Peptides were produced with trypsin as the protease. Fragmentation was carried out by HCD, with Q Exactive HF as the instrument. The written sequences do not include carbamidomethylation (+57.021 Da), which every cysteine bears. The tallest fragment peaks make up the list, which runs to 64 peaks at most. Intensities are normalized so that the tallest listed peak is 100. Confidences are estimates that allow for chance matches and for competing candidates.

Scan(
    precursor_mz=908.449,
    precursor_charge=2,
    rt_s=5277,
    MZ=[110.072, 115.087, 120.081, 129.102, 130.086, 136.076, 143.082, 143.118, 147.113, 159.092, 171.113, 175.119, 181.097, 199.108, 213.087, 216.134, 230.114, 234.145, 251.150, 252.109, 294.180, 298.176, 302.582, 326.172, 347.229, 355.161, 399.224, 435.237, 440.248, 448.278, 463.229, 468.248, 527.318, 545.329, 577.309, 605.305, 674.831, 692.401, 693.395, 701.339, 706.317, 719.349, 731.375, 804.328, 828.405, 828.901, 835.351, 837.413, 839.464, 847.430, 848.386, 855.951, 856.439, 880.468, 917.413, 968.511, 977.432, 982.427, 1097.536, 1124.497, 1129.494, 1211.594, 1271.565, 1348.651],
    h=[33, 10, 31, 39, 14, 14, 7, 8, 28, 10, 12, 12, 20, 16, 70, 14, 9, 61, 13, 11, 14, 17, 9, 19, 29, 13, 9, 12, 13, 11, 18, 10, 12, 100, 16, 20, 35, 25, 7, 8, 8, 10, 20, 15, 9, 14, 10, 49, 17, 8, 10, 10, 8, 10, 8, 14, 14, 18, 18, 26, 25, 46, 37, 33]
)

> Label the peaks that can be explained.
110.07 is imm. H, 115.09 is a2, 120.08 is imm. F, 129.10 is y1-H2O, 130.09 is y1-NH3, 143.08 is b2, 147.11 is y1, 171.11 is int. PT-CO, 181.10 is int. PT-H2O, 199.11 is int. PT, 213.09 is int. PD, 216.13 is y2-H2O, 234.15 is y2, 251.15 is int. IH, 252.11 is int. HN, 326.17 is int. PDI, 347.23 is y3, 355.16 is b4, 399.22 is int. PTLS, 440.25 is a5, 448.28 is y4, 463.23 is int. PDIH, 468.25 is b5, 527.32 is y5-H2O, 545.33 is y5, 577.31 is a6, 605.31 is b6, 674.83 is y11(2+), 692.40 is y6, 701.34 is b7-H2O, 706.32 is int. PDIHNE, 719.35 is b7, 731.38 is y12(2+), 828.41 is y14-H2O(2+), 828.90 is y14-NH3(2+), 837.41 is y14(2+), 839.46 is y7, 848.39 is b8, 968.51 is y8, 977.43 is b9, 1124.50 is b10, 1211.59 is y10, 1271.57 is b11, 1348.65 is y11

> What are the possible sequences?
AAPDIHNEEFFPTLSK
ID confidence: 99%
Not ruled out: none close

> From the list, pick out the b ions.
b2, b4, b5, b6, b7, b8, b9, b10 and b11.

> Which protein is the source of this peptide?
Uncharacterized protein (GEV33_008379, A0A8J6HHP4), residues 173 to 188.

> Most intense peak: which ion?
The peak at m/z 545.329 belongs to y5, i.e. the last 5 residues (PTLSK), charge 1+.